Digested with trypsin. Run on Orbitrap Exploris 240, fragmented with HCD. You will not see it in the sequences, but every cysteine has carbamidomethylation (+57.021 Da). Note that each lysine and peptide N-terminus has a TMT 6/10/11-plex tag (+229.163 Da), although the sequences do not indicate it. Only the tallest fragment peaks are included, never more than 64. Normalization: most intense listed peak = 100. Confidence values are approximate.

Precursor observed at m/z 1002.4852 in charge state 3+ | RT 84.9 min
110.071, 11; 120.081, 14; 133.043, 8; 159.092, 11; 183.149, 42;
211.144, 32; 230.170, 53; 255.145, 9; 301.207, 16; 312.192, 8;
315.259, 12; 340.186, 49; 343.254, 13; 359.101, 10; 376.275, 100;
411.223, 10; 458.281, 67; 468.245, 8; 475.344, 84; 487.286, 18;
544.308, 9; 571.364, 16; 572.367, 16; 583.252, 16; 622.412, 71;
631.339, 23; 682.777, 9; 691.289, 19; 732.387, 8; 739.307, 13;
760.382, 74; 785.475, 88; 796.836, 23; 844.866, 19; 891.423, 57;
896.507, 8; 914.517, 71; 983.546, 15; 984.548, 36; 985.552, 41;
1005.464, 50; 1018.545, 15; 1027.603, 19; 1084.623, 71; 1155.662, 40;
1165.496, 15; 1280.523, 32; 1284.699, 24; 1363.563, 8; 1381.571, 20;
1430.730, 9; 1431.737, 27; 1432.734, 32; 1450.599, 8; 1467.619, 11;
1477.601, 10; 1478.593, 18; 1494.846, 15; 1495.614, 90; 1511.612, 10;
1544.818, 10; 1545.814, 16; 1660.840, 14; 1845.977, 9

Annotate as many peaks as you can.
120.081	imm. F
133.043	imm. C(cam)
159.092	imm. W
230.170	tag ion
301.207	b1
376.275	y1
475.344	y2
487.286	b2
544.308	b3
622.412	y3
631.339	b4
732.387	a5
760.382	b5
785.475	y4
891.423	b6
896.507	y5-H2O
914.517	y5
1005.464	b7
1027.603	y6
1084.623	y7
1155.662	y8
1165.496	b8
1280.523	b9
1284.699	y9
1363.563	b10-H2O
1381.571	b10
1467.619	a11
1477.601	b11-H2O
1478.593	b11-NH3
1495.614	b11

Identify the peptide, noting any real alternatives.
AWGSEMNCDTNP(ox)LEAGLEYFVK (99%)

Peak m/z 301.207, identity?
The m/z 301.207 peak is b1, meaning the first residue (A), charge 1+.

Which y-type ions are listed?
y1, y2, y3, y4, y5, y6, y7, y8 and y9.

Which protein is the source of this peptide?
Dimethylglycine dehydrogenase, mitochondrial (Dmgdh, Q9DBT9), residues 719 to 740.

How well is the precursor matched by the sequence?
-0.5 ppm, based on a calculated m/z of 1002.4857.